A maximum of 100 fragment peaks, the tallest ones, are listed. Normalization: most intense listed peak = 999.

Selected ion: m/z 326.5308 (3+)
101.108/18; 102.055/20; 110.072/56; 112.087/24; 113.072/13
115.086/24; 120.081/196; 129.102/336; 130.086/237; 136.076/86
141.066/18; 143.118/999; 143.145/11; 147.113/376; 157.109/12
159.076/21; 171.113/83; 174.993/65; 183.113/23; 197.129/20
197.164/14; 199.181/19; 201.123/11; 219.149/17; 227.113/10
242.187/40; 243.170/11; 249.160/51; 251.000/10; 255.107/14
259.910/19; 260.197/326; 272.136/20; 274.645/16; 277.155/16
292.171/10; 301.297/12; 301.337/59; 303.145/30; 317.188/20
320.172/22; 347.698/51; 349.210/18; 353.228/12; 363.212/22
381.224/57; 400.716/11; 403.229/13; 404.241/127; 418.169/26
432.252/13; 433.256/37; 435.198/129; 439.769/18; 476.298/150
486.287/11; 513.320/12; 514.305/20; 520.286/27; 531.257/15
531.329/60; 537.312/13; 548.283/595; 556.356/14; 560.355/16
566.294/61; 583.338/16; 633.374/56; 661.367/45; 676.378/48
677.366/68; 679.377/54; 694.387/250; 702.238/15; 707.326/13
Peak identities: imm(K) = 101.108 | imm(R-NH3) = 112.087 | y(1)-H2O = 129.102 | y(1)-NH3 = 130.086 | imm(Y) = 136.076 | a(2) = 143.118 | y(1) = 147.113 | b(2) = 171.113 | y(2)-H2O = 242.187 | y(2)-NH3 = 243.170 | internal-IY-CO = 249.160 | y(2) = 260.197 | internal-RD = 272.136 | internal-IY = 277.155 | internal-YR = 320.172 | y(5)²⁺ = 347.698 | y(6)²⁺ = 404.241 | internal-IYR = 433.256 | internal-YRD = 435.198 | y(4)-H2O = 513.320 | y(4)-NH3 = 514.305 | y(4) = 531.329 | internal-IYRD = 548.283 | y(5)-H2O = 676.378 | y(5)-NH3 = 677.366 | y(5) = 694.387
Putative peptide: GIIYRDLK
Match probability: 0.50
Alternatives: GIIYRDIK (confidence 0.50)
I/L variants: identical fragment masses.

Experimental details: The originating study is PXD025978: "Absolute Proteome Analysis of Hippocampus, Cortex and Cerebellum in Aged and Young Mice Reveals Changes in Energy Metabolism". The sample is from Mus musculus. Sample details: strain: C57BL/10J; extract: SDS lysate, MED FASP LysC and trypsin digest. Digestion was done with trypsin. Note that the data were acquired on Q Exactive HF with HCD fragmentation.